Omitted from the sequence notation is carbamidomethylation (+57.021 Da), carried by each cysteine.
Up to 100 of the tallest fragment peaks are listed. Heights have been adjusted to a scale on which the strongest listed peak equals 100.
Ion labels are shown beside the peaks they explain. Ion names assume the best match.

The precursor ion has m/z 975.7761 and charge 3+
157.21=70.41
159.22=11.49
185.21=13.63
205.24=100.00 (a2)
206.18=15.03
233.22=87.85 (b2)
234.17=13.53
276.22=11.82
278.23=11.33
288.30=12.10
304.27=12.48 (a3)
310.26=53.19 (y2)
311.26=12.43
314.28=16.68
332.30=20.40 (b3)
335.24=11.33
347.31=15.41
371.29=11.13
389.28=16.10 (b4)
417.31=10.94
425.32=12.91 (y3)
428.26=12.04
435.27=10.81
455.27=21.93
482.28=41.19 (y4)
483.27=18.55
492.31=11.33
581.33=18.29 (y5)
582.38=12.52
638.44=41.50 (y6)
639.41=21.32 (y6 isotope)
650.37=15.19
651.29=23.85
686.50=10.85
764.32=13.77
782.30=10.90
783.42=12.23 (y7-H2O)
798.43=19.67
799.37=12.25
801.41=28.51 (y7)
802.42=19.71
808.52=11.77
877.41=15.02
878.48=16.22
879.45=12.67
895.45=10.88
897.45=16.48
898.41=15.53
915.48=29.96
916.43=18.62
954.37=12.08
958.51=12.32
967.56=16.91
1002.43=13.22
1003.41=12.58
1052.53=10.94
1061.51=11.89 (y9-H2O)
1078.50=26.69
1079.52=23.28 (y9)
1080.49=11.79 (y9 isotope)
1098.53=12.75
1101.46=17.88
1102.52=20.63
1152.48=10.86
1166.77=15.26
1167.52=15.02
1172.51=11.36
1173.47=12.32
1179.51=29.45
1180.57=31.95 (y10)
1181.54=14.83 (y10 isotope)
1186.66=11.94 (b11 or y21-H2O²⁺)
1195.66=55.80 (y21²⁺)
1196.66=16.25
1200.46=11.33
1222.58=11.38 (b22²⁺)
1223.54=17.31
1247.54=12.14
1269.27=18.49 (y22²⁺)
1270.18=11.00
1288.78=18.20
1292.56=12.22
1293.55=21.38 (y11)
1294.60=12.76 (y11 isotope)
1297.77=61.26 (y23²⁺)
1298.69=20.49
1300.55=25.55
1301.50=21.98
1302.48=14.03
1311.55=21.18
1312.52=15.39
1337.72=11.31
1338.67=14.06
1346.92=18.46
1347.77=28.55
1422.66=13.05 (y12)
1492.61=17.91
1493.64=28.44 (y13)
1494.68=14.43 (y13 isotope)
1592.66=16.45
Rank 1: TMVGFGPEDDHFVAELTYN[+0.9840]YGVGDYK
Probability correct: 0.50
Next best: TMVGFGPEDDHFVAELTYNYGVGDYK at M+1 (0.20)
Deamidation and a 13C precursor both add about 1 Da.
Observed mass: 2924.306 Da

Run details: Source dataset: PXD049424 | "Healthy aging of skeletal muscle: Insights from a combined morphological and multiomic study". The sample was prepared from Homo sapiens. Conditions of this sample: material: skeletal muscle biopsy; clinical group: healthy (no neuromuscular disorder); extract: whole tissue protein lysate, tryptic digest. Digestion protease: trypsin. Setup: Orbitrap Fusion Lumos, HCD. Expect fragment mass errors of up to 0.5 m/z.